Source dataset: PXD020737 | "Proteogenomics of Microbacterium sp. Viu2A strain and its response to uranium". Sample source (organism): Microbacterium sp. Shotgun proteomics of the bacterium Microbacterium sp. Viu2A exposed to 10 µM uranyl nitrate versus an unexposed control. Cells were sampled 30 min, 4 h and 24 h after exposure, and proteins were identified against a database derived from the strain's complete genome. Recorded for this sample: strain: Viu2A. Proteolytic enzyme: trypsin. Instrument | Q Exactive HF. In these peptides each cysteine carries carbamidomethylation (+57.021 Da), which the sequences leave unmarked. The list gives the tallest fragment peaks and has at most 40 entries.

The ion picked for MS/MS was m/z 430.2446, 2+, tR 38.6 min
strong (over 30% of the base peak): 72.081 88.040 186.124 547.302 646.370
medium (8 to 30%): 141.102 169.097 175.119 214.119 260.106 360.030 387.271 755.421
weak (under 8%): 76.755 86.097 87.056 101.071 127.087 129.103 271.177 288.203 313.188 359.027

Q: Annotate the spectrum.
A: y1 175.12 | y2 288.20 | y3 387.27 | y4 547.30 | y5 646.37 | b2 214.12 | b3 313.19 | y2-NH3 271.18 | a1 87.06 | a2 186.12 | VC internal 260.11 | imm(V) 72.08 | imm(L/I) 86.10

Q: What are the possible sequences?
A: NVVCVIR
Match confidence: confident, 99%

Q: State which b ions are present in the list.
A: b2 and b3.

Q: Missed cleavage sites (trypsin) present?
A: Zero missed sites.

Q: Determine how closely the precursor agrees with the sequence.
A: Calculated m/z: 430.2446; error: +0.1 ppm.

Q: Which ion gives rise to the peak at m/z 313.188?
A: The signal at m/z 313.188 is annotated b3: the first 3 residues (NVV), charge 1+.